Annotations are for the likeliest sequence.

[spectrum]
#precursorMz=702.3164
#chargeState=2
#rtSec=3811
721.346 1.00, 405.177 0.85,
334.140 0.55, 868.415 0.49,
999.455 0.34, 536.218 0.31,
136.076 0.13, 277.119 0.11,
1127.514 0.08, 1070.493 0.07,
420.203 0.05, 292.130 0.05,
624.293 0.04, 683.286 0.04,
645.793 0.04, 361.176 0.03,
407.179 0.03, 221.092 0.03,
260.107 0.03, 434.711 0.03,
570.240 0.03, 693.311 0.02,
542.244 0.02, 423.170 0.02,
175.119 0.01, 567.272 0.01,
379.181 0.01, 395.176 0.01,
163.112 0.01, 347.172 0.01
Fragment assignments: 175.119 is y1 +R, 420.203 is y4 +GGM, 567.272 is y5 +F, 624.293 is y6 +G, 721.346 is y7 +P, 361.176 is y7 2+, 868.415 is y8 +F, 434.711 is y8 2+, 999.455 is y9 +M, 1070.493 is y10 +A, 1127.514 is y11 +G, 645.793 is y12 2+ +Y, 277.119 is b2 +[Acetyl]-AY, 334.140 is b3 +G, 405.177 is b4 +A, 536.218 is b5 +M, 683.286 is b6 +F, 693.311 is precursor-H2O 2+, 221.092 is int(YG), 260.107 is int(GAM), 292.130 is int(YGA), 423.170 is int(YGAM), 136.076 is Y immonium
Possible peptides: {"[Acetyl]-AYGAMFPGFGGMR": 0.99}
Modifications: acetylation on the N-terminus
Molecular formula: C64H90N16O16S2
Monoisotopic mass: 1402.6162 Da
Precursor error: +1.4 ppm
Bond coverage: 10 of 12
Protein's organism: Homo sapiens
Stretches of unproven order: G10-M12

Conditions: In terms of species, the sample is from Homo sapiens. Peptide fragmentation: HCD.